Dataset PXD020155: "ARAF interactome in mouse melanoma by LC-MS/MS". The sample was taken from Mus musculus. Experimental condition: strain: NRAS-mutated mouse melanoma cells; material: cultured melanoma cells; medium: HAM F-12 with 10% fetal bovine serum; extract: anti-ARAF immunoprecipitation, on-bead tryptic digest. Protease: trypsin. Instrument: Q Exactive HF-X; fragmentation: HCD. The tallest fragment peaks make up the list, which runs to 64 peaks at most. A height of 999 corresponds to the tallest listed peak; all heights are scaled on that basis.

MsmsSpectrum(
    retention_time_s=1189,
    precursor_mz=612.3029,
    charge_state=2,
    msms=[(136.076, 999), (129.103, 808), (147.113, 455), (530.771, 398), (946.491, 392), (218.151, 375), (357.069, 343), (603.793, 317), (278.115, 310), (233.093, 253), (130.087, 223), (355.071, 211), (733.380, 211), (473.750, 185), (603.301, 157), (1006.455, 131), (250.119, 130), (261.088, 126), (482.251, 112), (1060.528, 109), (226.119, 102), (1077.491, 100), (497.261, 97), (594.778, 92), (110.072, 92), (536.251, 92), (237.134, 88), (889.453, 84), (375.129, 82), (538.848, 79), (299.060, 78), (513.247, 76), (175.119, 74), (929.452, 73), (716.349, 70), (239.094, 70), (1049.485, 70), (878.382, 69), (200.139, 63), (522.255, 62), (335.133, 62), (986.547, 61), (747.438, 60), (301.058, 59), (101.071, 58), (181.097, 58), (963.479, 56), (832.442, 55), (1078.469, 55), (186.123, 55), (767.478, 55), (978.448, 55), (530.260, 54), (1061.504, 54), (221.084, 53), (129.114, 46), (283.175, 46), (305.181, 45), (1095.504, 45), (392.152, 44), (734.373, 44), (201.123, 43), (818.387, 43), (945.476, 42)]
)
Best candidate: YNGGVGRCAQAK, probability 0.99
Modifications: none
Calculated monoisotopic mass: 1222.5877 Da
Explained intensity: 66%
Backbone bonds with an ion: 7 of 11
Residues the ladder does not order: G6-Q10
Fragment ions: imm(Y) (136.076), y1-H2O (129.103), y1 (147.113), y11++ (530.771), y10 (946.491), y2 (218.151), parent-NH3++ (603.793), b2 (278.115), y1-NH3 (130.087), y7 (733.380), y10++ (473.750), parent-H2O++ (603.301), b10 (1006.455), a2 (250.119), b2-NH3 (261.088), y11 (1060.528), b11 (1077.491), b4-NH3 (375.129), y7-NH3 (716.349), y2-H2O (200.139), y11-NH3++ (522.255), b3 (335.133), imm(Q) (101.071), y8 (832.442), imm(R) (129.114), b4 (392.152), y2-NH3 (201.123)